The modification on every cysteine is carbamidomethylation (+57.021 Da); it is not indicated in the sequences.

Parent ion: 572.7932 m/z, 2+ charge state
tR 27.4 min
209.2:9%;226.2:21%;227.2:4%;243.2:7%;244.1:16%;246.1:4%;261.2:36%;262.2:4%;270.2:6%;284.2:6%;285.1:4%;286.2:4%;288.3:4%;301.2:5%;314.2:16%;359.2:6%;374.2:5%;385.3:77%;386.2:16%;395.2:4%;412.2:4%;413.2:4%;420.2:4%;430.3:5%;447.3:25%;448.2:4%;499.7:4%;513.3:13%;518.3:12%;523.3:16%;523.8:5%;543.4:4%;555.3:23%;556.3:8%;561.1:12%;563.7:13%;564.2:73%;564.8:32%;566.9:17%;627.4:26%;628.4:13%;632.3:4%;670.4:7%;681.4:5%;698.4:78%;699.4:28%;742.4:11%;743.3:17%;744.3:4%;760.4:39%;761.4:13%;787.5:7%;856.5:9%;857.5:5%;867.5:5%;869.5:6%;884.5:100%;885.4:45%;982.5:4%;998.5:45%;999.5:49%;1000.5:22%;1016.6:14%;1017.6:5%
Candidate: RIDQNAWNK
ID confidence: high
Next best: none in contention
Formula: C49H77N17O15
Monoisotopic mass: 1143.5785 Da
Precursor error: -5.8 ppm
Protein: Malonyl-CoA:ACP transacylase (MAT) domain-containing protein (AB1Y20_014142, A0AB34IFB6)
Taxon: Prymnesium parvum
Precursor neutral mass: 1143.572 Da
Order taken from the database: R1-I2
Assignments: [(243.2, "y_2-H2O"), (244.1, "y_2-NH3"), (261.2, "y_2"), (270.2, "b_2"), (314.2, "b_5 2+"), (385.3, "b_3"), (386.2, "b_3 isotope"), (430.3, "y_3-NH3"), (447.3, "y_3"), (448.2, "y_3 isotope"), (513.3, "b_4"), (518.3, "y_4"), (564.2, "p-H2O 2+"), (564.8, "p-NH3 2+"), (627.4, "b_5"), (628.4, "b_5 isotope"), (632.3, "y_5"), (670.4, "a_6"), (681.4, "b_6-NH3"), (698.4, "b_6"), (699.4, "b_6 isotope"), (742.4, "y_6-H2O"), (743.3, "y_6-NH3"), (744.3, "y_6-NH3 isotope"), (760.4, "y_6"), (761.4, "y_6 isotope"), (856.5, "a_7"), (867.5, "b_7-NH3"), (884.5, "b_7"), (885.4, "b_7 isotope"), (998.5, "b_8")]

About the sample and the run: The sample comes from Prymnesium parvum. Conditions of this sample: strain: 12B1; material: lyophilized cell pellet; extract: tryptic peptides (urea/SDS lysate). Peptides were produced with trypsin as the protease. These are CID spectra acquired on Orbitrap Fusion. Fragment m/z values are accurate only to about 0.5.